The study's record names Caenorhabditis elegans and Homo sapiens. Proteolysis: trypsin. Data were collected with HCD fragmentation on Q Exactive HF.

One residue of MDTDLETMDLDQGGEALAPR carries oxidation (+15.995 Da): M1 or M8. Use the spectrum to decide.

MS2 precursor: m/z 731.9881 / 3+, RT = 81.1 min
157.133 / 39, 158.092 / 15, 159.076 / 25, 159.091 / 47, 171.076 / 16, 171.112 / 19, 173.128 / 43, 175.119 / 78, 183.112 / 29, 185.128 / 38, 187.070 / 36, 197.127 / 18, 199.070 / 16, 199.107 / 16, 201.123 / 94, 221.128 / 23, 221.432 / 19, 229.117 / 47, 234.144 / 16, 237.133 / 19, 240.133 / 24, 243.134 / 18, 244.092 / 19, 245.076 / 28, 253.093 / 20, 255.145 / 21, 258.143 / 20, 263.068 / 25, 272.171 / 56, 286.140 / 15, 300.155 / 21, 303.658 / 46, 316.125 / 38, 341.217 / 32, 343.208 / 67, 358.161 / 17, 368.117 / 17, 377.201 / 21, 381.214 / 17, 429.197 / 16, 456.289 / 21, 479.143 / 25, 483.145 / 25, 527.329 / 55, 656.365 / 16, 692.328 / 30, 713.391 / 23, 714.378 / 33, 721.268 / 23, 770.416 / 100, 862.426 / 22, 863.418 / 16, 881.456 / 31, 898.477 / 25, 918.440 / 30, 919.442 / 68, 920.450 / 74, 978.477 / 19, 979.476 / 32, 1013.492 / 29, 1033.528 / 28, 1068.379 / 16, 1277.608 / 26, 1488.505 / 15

M1 carries the modification: M(ox)DTDLETMDLDQGGEALAPR. The ion evidence from b2 at 263.068, b4 at 479.143 and b6 at 721.268 matches a modified M1 and not a modification on M8.

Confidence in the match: 99%
Annotated peaks: y1 +R 175.119, y2 +P 272.171, y3 +A 343.208, y4 +L 456.289, y5 +A 527.329, y6 +E 656.365, y7 +G 713.391, y8 +G 770.416, y9 +Q 898.477, y10 +D 1013.492, b2 +M(ox)D 263.068, b4 +TD 479.143, b6 +LE 721.268, b9 +TMD 1068.379, y1-NH3 158.092, y2-NH3 255.145, y8-NH3++ 377.201, y9-NH3 881.456, b2-CH4SO 199.070, internal GGE 244.092, internal DLE 358.161